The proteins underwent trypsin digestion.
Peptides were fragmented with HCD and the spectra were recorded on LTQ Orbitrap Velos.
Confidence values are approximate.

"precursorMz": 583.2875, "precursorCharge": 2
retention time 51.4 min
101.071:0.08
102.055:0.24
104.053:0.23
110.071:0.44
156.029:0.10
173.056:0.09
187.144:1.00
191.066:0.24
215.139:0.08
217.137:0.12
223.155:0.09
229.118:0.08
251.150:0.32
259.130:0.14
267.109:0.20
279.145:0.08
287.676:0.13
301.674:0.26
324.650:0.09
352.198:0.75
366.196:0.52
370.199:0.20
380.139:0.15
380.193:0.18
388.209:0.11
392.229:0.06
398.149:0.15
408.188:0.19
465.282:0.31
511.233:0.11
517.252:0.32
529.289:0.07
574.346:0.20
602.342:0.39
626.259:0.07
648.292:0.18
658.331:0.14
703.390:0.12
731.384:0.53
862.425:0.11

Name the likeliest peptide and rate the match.
TIHLHEMIDG
Est. probability: 99%
Competing matches: none

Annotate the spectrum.
102.055 (imm(E)); 104.053 (imm(M)); 110.071 (imm(H)); 173.056 (y(2)-H2O); 187.144 (a(2)); 191.066 (y(2)); 215.139 (b(2)); 223.155 (internal IH-CO); 229.118 (internal ID); 251.150 (internal IH); 267.109 (internal HE); 301.674 (b(5)²⁺); 352.198 (b(3)); 366.196 (b(6)²⁺); 380.139 (internal HEM-H2O); 380.193 (internal LHE); 388.209 (internal HLH); 398.149 (internal HEM); 465.282 (b(4)); 511.233 (internal LHEM); 517.252 (internal HLHE); 574.346 (a(5)); 602.342 (b(5)); 703.390 (a(6)); 731.384 (b(6)); 862.425 (b(7))

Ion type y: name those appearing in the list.
y2.